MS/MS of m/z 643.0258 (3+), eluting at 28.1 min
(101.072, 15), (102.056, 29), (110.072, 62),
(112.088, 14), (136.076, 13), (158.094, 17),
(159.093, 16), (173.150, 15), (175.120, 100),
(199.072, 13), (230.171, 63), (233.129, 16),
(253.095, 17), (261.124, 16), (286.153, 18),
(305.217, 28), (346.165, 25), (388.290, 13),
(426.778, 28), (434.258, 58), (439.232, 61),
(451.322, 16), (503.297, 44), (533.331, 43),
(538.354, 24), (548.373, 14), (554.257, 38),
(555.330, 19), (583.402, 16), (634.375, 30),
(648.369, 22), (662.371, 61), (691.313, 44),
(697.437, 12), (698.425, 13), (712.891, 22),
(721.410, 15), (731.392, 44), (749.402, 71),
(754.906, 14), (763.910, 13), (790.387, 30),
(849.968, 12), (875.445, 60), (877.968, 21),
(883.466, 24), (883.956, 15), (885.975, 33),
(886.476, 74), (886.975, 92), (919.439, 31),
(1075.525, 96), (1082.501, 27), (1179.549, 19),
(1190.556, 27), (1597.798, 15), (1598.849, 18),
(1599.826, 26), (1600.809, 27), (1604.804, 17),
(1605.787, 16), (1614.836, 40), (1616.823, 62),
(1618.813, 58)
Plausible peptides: {"[TMTpro]-K[TMTpro]DAEGWETVQR": "99%"}
Modifications: a TMTpro tag on the N-terminus and a TMTpro tag on K1
Calculated mass: 1926.0456 Da
Bond coverage: 7 of 10
Source protein: S phase cyclin A-associated protein in the ER (Scaper, F8VQ70)
Protein positions: 258-268
Organism: Mus musculus
Order not fixed by the main ion series: A3-E4, T8-Q10
Peak assignments:
101.07	imm. Q
102.06	imm. E
112.09	imm. R-NH3
158.09	y1-NH3
159.09	imm. W
175.12	y1
286.15	y2-NH3
305.22	tag ion
426.78	b2++
503.30	y4
555.33	b5++
648.37	b6++
712.89	b7++
754.91	b8-NH3++
875.45	y7
1075.53	y9
1190.56	y10
Likely co-fragmented peptide: [TMTpro]-EVESPYEVHDYTR, charge 3, m/z 643.32; its peaks: y3 439.23, b2 533.33, y4 554.26, b3 662.37, b4 749.40, y6 790.39, y7 919.44, y8 1082.50, y9 1179.55

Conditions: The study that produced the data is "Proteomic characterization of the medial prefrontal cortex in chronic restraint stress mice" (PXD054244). The sample is from Mus musculus. Conditions of this sample: material: medial prefrontal cortex. Protease for the digest: trypsin. Instrument: Orbitrap Fusion Lumos.